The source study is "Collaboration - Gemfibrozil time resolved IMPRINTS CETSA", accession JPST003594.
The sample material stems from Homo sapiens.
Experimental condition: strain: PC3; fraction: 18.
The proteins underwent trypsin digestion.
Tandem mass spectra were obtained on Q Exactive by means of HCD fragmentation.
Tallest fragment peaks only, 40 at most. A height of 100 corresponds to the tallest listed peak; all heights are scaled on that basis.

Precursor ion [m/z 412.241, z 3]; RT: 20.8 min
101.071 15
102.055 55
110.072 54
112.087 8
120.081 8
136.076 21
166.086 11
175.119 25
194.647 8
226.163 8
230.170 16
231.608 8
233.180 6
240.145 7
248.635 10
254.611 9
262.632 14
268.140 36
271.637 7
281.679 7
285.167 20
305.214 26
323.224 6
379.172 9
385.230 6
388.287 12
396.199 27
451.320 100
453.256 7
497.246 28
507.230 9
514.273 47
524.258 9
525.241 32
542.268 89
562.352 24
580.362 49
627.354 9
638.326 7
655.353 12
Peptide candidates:
1. QRQELEK[TMTpro]: strong
Modified residues: a TMTpro tag on K7
Chemical formula: C46[13C]7H92N14[15N]2O17
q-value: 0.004
Species: Homo sapiens
Precursor neutral mass: 1233.701 Da
Order not shown by the fragments: Q1-R2, Q3-E4
Annotated peaks: [(451.320, "y1"), (226.163, "y1^2"), (580.362, "y2"), (285.167, "b2"), (542.268, "b4"), (271.637, "b4^2"), (655.353, "b5"), (562.352, "y2-H2O"), (281.679, "y2-H2O^2"), (268.140, "b2-NH3"), (396.199, "b3-NH3"), (524.258, "b4-H2O"), (525.241, "b4-NH3"), (262.632, "b4-H2O^2"), (638.326, "b5-NH3"), (101.071, "a1"), (385.230, "a3"), (514.273, "a4"), (627.354, "a5"), (102.055, "imm E"), (112.087, "imm R-NH3"), (305.214, "tag ion")]